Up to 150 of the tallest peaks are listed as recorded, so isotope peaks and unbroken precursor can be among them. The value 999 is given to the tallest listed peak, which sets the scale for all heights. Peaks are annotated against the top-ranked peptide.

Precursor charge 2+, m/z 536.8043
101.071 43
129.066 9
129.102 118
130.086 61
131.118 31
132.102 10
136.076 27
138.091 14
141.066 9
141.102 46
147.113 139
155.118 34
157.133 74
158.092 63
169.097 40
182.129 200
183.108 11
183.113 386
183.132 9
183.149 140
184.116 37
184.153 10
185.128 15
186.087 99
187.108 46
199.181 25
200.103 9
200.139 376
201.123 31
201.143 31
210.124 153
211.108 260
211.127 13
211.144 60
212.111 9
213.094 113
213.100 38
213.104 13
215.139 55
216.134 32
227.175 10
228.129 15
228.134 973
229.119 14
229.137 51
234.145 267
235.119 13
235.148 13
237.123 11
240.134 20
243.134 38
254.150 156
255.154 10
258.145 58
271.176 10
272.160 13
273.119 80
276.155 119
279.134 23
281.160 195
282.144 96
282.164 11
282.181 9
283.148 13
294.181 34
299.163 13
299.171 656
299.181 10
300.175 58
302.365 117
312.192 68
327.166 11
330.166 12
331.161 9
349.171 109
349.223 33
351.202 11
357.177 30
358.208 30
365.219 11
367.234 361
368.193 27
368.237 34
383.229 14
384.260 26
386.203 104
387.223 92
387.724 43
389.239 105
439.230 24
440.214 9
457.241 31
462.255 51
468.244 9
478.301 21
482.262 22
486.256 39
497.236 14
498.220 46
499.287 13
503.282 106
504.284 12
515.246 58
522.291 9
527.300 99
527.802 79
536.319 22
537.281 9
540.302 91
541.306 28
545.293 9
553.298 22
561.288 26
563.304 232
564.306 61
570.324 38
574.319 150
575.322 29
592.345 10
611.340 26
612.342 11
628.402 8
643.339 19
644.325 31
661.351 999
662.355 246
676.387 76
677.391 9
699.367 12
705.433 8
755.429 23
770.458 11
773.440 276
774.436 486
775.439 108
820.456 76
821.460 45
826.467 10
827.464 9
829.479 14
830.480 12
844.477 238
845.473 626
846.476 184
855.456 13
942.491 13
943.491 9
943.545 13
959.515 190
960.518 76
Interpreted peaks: {"147.113": "y1 +K", "276.155": "y2 +E", "389.239": "y3 +L", "503.282": "y4 +N", "574.319": "y5 +A", "661.351": "y6 +S", "774.436": "y7 +I", "845.473": "y8 +A", "959.515": "y9 +N", "228.134": "b2 +LN", "299.171": "b3 +A", "499.287": "b5 +IS", "570.324": "b6 +A", "129.102": "y1-18", "130.086": "y1-17", "258.145": "y2-18", "486.256": "y4-17", "643.339": "y6-18", "644.325": "y6-17", "942.491": "y9-17", "210.124": "b2-18", "211.108": "b2-17", "281.160": "b3-18", "282.144": "b3-17", "482.262": "b5-17", "553.298": "b6-17", "200.139": "a2", "271.176": "a3", "157.133": "internal AI-28", "158.092": "internal NA-28", "183.113": "internal IS-18", "185.128": "internal AI", "186.087": "internal NA", "201.123": "internal IS", "215.139": "internal LE-28", "243.134": "internal LE", "254.150": "internal AIS-18", "272.160": "internal AIS", "273.119": "internal SAN", "357.177": "internal NLE", "386.203": "internal NAIS", "184.116": "internal IS-18 13C", "201.143": "a2 13C", "211.127": "b2-18 13C", "212.111": "b2-17 13C", "229.137": "b2 13C", "255.154": "internal AIS-18 13C", "282.164": "b3-18 13C", "283.148": "b3-17 13C", "300.175": "b3 13C", "504.284": "y4 13C", "575.322": "y5 13C", "662.355": "y6 13C", "775.439": "y7 13C", "846.476": "y8 13C", "943.491": "y9-17 13C", "960.518": "y9 13C"}
Best candidate: LNAISANLEK, probability 99%
Modified residues: none | Chemical formula: C46H81N13O16 | Share of listed intensity explained: 66% | Precursor neutral mass: 1071.594 Da

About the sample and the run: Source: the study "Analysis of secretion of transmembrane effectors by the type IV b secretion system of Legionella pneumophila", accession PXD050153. This one is from Legionella pneumophila. Digested with trypsin. Spectra were acquired by HCD fragmentation; the instrument was Q Exactive.